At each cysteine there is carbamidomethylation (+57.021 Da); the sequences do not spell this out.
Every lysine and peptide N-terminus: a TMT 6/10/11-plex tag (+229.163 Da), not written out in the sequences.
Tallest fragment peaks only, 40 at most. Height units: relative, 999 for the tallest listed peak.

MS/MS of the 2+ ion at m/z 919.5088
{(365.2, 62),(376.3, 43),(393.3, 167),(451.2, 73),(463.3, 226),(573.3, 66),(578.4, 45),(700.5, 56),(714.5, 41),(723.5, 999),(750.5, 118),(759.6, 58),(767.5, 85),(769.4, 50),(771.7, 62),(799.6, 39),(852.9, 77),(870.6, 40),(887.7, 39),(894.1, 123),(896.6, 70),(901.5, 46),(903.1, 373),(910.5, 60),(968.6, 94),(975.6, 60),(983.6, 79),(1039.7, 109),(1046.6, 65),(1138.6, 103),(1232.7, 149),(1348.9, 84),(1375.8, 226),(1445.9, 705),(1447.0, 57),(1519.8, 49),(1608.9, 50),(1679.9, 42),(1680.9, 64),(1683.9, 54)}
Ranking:
1. YPPIVASMTADSK, 99%
Formula: C77[13C]8H138N16[15N]2O24S
Theoretical neutral mass: 1837.0061 Da
Bond coverage: 9 of 12
Protein: Large ribosomal subunit protein mL65 (MRPS30, Q9NP92)
Measured neutral mass: 1837.003 Da
Assignments: y1+ = 376.3; y2+ = 463.3; y3+ = 578.4; y5+ = 750.5; y7+ = 968.6; y8+ = 1039.7; y9+ = 1138.6; y11+ = 1348.9; y12+ = 1445.9; y12++ = 723.5; b1+ = 393.3; b4+ = 700.5; b5+ = 799.6; b6+ = 870.6; b11+ = 1375.8; y12-H2O++ = 714.5; a1+ = 365.2; a5+ = 771.7; precursor-H2O++ = 910.5; y12+ isotope = 1447.0

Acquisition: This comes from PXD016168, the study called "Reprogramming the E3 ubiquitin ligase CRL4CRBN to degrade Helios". Source species: Homo sapiens. Proteins were proteolysed with trypsin. Which instrument and fragmentation? Orbitrap Fusion Lumos and CID. Fragment m/z values are accurate only to about 0.5.